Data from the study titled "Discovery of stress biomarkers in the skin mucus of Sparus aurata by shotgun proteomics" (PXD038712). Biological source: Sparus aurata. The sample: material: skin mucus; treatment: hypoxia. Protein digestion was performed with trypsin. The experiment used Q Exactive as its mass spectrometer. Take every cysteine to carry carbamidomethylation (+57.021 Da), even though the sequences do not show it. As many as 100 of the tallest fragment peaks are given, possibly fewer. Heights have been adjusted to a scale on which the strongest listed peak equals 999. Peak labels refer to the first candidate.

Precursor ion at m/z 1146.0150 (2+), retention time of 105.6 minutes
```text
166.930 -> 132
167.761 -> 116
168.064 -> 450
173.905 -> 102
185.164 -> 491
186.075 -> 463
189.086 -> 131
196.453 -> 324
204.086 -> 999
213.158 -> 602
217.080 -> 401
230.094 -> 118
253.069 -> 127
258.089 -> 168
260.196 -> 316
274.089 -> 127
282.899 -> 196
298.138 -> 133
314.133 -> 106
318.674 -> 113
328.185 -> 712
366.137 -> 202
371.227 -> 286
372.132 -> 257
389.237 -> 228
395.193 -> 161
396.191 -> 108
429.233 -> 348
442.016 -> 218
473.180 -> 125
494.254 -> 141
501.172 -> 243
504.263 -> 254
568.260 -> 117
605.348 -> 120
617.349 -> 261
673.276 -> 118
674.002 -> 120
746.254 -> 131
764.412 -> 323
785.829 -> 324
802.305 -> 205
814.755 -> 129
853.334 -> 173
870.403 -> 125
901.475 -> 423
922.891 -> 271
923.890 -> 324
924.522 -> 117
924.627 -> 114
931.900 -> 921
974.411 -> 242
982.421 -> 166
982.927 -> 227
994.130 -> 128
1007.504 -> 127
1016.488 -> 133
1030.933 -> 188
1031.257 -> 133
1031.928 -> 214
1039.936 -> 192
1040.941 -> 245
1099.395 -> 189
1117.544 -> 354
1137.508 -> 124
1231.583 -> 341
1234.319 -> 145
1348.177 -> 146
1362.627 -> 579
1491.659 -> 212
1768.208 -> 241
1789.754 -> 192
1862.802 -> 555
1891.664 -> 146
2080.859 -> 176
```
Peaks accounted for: a2 at 185.16 | DT-CO internal at 189.09 | b2 at 213.16 | DT internal at 217.08 | PC-CO internal at 230.09 | PC internal at 258.09 | y2 at 260.20 | DTP internal at 314.13 | b3 at 328.19 | y3-H2O at 371.23 | PCN internal at 372.13 | y3 at 389.24 | b4 at 429.23 | TPCN internal at 473.18 | PCNE internal at 501.17 | y4 at 504.26 | y5 at 617.35 | PCNEMN internal at 746.25 | y6 at 764.41 | y7 at 901.48 | y15-H2O²⁺ at 922.89 | y15²⁺ at 931.90 | y16²⁺ at 982.42 | y16²⁺ 13C at 982.93 | y8 at 1016.49 | y17-H2O²⁺ at 1030.93 | y17²⁺ at 1039.94 | y9 at 1117.54 | precursor-NH3²⁺ at 1137.51 | y10 at 1231.58 | y11 at 1362.63 | y12 at 1491.66 | y15 at 1862.80
Putative peptide: IVDTPCNEMNTDHFLDEIK (almost certain, 99%)
Modifications: only the fixed ones | Formula: C97H151N25O35S2 | Error: -4.0 ppm | Share of listed intensity explained: 55% | Bonds covered: 14 of 18 | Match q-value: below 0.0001 | Protein: Aminopeptidase like 1 (NPEPL1, A0A671YI76) | Species: Sparus aurata | Order not shown by the fragments: I1-V2, P5-N7, I18-K19